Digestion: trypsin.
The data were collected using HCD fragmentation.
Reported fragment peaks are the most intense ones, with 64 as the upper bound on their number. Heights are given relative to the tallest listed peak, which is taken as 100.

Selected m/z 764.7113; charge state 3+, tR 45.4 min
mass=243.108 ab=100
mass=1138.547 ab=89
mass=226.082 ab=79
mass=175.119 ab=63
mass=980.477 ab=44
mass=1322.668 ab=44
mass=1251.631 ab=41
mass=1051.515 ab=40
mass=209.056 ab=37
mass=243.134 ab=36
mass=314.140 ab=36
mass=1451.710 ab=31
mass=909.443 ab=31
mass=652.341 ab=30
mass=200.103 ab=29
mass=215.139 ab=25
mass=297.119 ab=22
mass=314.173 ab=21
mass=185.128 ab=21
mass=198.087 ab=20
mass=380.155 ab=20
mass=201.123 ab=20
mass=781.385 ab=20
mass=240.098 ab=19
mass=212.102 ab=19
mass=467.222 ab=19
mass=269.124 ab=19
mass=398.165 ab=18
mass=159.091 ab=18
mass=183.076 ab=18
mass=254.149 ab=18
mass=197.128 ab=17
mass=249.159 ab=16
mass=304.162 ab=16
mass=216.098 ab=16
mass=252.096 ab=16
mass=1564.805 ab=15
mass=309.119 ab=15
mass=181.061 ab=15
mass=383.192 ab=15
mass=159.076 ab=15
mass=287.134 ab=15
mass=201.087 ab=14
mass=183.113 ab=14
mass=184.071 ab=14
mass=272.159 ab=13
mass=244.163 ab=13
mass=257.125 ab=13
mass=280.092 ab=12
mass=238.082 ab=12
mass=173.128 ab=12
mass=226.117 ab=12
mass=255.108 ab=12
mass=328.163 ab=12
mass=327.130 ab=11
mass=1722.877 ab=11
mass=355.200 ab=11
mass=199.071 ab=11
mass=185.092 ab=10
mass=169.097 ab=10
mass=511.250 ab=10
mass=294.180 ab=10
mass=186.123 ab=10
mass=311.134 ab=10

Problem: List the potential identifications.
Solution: NQAQQSALEALSAAQEK[+57.0215]YER
Assignment confidence: 90%
Next best: n/a

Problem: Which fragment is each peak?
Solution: internal SA at 159.076, internal LS-CO at 173.128, y1 at 175.119, internal EA-H2O at 183.076, internal LS-H2O at 183.113, internal AL at 185.128, internal QS-H2O at 198.087, internal QA at 200.103, internal EA at 201.087, internal LS at 201.123, internal LE-CO at 215.139, internal QS at 216.098, b2-NH3 at 226.082, b2 at 243.108, internal LE at 243.134, internal SAL-H2O at 254.149, internal QQ at 257.125, internal SAL at 272.159, y2-NH3 at 287.134, b3-NH3 at 297.119, y2 at 304.162, internal ALE at 314.173, internal QAQ at 328.163, y3 at 467.222, y4 at 652.341, y5 at 781.385, y6 at 909.443, y7 at 980.477, y8 at 1051.515, y9 at 1138.547, y10 at 1251.631, y11 at 1322.668, y12 at 1451.710, y13 at 1564.805, y15 at 1722.877